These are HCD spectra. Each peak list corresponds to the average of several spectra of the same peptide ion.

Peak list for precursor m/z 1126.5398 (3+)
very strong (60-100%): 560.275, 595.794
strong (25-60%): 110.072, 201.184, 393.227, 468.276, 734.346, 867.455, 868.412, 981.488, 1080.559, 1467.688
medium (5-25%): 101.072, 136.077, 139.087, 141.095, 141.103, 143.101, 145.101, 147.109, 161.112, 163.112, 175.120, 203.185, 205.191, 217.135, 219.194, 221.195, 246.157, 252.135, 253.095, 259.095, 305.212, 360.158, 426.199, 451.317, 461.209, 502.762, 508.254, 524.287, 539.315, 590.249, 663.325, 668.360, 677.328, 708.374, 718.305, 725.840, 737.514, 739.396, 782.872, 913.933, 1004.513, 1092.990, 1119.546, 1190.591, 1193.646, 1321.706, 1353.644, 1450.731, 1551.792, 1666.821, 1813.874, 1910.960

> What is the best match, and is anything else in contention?
[iTRAQ8plex]-YAEAQHDAYNPFDTEQLVIC[Carbamidomethyl]SLDFAR [99%]

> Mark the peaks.
101.072 [imm Q] | 110.072 [imm H] | 136.077 [imm Y] | 175.120 [y1] | 246.157 [y2] | 253.095 [int. HD] | 305.212 [whole tag] | 360.158 [int. PFD] | 393.227 [y3] | 426.199 [y7-NH3^2+] | 461.209 [int. PFDT] | 468.276 [b1] | 502.762 [b6^2+] | 508.254 [y4] | 539.315 [b2] | 560.275 [b7^2+] | 590.249 [int. PFDTE] | 595.794 [b8^2+] | 668.360 [b3] | 677.328 [b9^2+] | 708.374 [y6] | 718.305 [int. PFDTEQ] | 725.840 [b10-NH3^2+] | 734.346 [b10^2+] | 739.396 [b4] | 782.872 [b11^2+] | 867.455 [b5] | 868.412 [y7] | 913.933 [b13^2+] | 981.488 [y8] | 1004.513 [b6] | 1080.559 [y9] | 1092.990 [b16^2+] | 1119.546 [b7] | 1190.591 [b8] | 1193.646 [y10] | 1321.706 [y11] | 1353.644 [b9] | 1450.731 [y12] | 1467.688 [b10] | 1551.792 [y13] | 1666.821 [y14] | 1813.874 [y15] | 1910.960 [y16]

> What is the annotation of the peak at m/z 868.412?
m/z 868.412 is due to y7, that is, the last 7 residues (CSLDFAR), charge 1+.

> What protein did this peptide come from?
RNA polymerase-associated protein RapA (rapA, P60240), residues 235 to 260.

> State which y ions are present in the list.
y1, y2, y3, y4, y6, y7, y8, y9, y10, y11, y12, y13, y14, y15 and y16.

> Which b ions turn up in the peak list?
b1, b2, b3, b4, b5, b6, b7, b8, b9, b10, b11, b13 and b16.